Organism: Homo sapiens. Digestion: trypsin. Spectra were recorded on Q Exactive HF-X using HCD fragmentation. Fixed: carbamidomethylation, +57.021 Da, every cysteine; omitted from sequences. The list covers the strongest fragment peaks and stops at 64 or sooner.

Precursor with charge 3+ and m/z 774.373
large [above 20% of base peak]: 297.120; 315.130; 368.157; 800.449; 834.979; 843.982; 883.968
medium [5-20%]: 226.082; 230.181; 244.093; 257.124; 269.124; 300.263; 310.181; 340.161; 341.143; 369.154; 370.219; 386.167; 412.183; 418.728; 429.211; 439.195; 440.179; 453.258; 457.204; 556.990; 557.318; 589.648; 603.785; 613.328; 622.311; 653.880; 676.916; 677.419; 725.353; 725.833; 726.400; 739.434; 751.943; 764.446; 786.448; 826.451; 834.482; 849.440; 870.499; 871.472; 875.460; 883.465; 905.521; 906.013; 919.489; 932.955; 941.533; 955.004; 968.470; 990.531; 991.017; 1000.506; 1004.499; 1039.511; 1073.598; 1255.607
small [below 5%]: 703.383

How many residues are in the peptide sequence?
It has 21 residues.

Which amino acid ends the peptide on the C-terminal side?
Arginine (R)

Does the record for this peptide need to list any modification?
Yes, this peptide carries phosphorylation on S7, a heavy SILAC label on R10, phosphorylation on S15, a SILAC label on K18 and a heavy SILAC label on R21.

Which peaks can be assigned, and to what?
310.181  y2 +ER(+6)
739.434  y6
370.219  y6^2+
932.955  y16^2+
968.470  y17^2+ +A
1039.511  y19^2+ +AA
244.093  b2 +EN
315.130  b3 +A
386.167  b4 +A
457.204  b5 +A
453.258  y8-H3PO4^2+
1073.598  y10-H3PO4
653.880  y12-H3PO4^2+
751.943  y14-H3PO4^2+
883.968  y16-H3PO4^2+
919.489  y17-H3PO4^2+
955.004  y18-H3PO4^2+
990.531  y19-H3PO4^2+
226.082  b2-H2O
297.120  b3-H2O
368.157  b4-H2O
439.195  b5-H2O
440.179  b5-NH3
429.211  a5
257.124  internal-NAA

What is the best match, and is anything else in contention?
ENAAAPS(ph)PVR(+6)APAPS(ph)PAK(+4)EER(+6)
Assignment confidence: confident, 99%

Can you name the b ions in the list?
b2, b3, b4 and b5.

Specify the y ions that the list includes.
y2, y6, y16, y17 and y19.